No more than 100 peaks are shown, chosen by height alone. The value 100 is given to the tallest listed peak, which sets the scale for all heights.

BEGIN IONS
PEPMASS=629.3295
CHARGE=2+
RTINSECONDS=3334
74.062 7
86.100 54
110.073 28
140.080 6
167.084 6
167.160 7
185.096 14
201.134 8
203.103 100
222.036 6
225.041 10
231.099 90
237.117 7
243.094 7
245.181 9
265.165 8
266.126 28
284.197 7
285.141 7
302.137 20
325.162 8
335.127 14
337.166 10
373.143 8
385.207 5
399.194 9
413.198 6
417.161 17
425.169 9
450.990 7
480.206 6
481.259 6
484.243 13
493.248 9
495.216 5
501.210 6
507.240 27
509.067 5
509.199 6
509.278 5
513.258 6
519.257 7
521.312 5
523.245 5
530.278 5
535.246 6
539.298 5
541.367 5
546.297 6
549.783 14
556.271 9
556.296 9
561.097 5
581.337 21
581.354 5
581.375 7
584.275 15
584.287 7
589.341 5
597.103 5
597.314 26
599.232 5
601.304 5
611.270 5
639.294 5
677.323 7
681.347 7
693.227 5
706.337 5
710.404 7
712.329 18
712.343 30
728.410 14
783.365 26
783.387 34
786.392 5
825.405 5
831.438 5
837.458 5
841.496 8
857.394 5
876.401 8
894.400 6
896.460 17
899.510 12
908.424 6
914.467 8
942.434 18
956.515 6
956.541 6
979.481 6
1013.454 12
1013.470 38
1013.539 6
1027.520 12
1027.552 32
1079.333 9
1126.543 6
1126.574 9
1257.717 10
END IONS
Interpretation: TEADIFHQALL (near certain, 99%)
Mods: none
Elemental formula: C57H88N14O18
Theoretical neutral mass: 1256.6401 Da
Error: +3.5 ppm
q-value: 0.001
Source protein: Dedicator of cytokinesis protein 11 (DOCK11, Q5JSL3)
Location: 1386-1396
Observed mass: 1256.644 Da
Stretches of unproven order: T1-E2, H7-Q8
Assignments: 581.34: y5 | 728.41: y6 | 841.50: y7 | 956.52: y8 | 1027.55: y9 | 231.10: b2 | 302.14: b3 | 417.16: b4 | 677.32: b6 | 942.43: b8 | 1013.47: b9 | 507.24: b9^2+ | 1126.54: b10 | 203.10: a2 | 110.07: immonium H

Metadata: The sample was obtained from Homo sapiens. Sample conditions: strain: LCL 721.220; material: B-lymphoblast cell line; genotype: HLA-B*44:05 with tapasin; extract: MHC class I immunoaffinity purified peptides, acid eluted; fraction: 6. Which protease was used? None; the peptides were measured undigested. Data were collected on TripleTOF 5600.